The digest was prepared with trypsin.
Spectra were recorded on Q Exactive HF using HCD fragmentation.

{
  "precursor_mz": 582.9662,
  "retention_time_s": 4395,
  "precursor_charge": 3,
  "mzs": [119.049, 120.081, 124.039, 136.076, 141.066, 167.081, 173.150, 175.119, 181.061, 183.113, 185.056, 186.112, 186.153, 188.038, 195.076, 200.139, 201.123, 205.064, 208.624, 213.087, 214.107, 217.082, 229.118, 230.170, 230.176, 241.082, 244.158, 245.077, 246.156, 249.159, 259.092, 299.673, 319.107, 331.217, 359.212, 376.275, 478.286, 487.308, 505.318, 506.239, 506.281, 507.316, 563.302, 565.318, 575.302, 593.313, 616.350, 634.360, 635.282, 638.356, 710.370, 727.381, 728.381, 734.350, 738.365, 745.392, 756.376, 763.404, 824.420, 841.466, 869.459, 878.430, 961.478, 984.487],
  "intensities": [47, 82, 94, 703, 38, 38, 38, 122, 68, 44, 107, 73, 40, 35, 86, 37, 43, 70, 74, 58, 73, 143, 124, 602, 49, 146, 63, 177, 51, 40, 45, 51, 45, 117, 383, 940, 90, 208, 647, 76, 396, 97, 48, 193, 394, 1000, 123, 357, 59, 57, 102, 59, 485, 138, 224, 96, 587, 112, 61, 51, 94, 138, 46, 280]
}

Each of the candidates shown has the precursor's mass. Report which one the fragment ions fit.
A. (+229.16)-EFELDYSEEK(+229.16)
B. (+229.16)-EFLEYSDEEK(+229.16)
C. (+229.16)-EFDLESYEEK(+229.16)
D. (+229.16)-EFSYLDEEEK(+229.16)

D: (+229.16)-EFSYLDEEEK(+229.16). Matched b and y ion counts: 5 for A, 5 for B, 5 for C and 11 for D.

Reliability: 99%
Marked peaks:
120.081,Imm-F
136.076,Imm-Y
201.123,internal-LD-CO
217.082,internal-DE-CO
229.118,internal-LD
230.170,tag ion
241.082,internal-EE-H2O
244.158,y2-H2O++
245.077,internal-DE
259.092,internal-EE
331.217,a1
359.212,b1
376.275,y1
478.286,a2
487.308,y2-H2O
505.318,y2
506.281,b2
565.318,a3
575.302,b3-H2O
593.313,b3
616.350,y3-H2O
634.360,y3
728.381,a4
738.365,b4-H2O
745.392,y4-H2O
756.376,b4
763.404,y4
841.466,a5
869.459,b5
878.430,y5
984.487,b6